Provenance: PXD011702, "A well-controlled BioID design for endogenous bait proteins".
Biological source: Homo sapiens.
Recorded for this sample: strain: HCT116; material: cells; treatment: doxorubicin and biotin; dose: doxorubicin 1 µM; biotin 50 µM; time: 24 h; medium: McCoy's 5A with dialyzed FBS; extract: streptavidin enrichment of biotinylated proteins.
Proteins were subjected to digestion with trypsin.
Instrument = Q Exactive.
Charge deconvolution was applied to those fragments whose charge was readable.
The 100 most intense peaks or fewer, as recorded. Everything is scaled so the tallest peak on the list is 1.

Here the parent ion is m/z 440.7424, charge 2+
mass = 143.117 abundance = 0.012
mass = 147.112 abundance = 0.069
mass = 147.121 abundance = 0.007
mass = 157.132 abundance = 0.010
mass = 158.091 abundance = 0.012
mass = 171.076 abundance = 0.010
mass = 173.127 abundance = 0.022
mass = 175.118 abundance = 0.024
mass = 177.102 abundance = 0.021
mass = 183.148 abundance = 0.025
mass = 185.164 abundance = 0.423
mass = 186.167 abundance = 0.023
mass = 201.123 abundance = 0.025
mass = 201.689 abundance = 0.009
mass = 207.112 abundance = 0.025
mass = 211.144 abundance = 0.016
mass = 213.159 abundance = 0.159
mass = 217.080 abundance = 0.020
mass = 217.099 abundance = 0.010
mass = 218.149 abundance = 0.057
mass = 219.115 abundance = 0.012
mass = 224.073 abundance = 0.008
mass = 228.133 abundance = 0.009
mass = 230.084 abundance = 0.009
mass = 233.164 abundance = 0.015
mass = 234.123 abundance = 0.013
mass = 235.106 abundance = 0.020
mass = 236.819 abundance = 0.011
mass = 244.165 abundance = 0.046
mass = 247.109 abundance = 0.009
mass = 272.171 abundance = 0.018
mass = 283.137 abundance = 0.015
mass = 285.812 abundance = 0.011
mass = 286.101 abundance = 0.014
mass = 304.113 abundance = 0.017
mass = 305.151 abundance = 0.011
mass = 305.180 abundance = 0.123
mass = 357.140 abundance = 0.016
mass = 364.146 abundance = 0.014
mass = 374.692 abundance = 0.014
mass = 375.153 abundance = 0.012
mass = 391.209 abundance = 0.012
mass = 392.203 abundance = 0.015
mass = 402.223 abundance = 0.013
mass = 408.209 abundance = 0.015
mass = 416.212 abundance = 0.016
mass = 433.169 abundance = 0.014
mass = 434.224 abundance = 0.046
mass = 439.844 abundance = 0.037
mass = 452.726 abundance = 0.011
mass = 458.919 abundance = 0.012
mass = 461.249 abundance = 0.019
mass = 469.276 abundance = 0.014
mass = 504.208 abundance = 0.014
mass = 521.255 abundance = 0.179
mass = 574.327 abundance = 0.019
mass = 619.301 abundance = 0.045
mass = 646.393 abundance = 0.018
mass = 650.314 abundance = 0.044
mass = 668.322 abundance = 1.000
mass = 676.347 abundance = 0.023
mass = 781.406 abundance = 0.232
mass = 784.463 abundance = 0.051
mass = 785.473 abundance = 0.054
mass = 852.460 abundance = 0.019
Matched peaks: y6 668.32, a2 185.16, y7 781.41, y5 521.26, b2 213.16, y3 305.18, y1 147.11, y2 218.15, y4 434.22, y6-H2O 650.31, FS-CO internal 207.11, y2-NH3 201.12, a2 iso1 186.17, SE internal 217.08, FS internal 235.11, SES internal 304.11, y4-H2O 416.21, FSE internal 364.15, SES-H2O internal 286.10, y7^2 391.21
Peptide: VLFSESAK (confidence 0.99)
Modified residues: none | Molecular formula: C40H65N9O13 | Calculated monoisotopic mass: 879.4702 Da | Precursor error: +0.1 ppm | Matched intensity: 76% | Bonds covered: 7 of 7 | Protein match: Methylcrotonoyl-CoA carboxylase beta chain, mitochondrial (MCCC2, Q9HCC0) | Position in protein: 375-382 | Taxon: Homo sapiens | Observed mass: 879.470 Da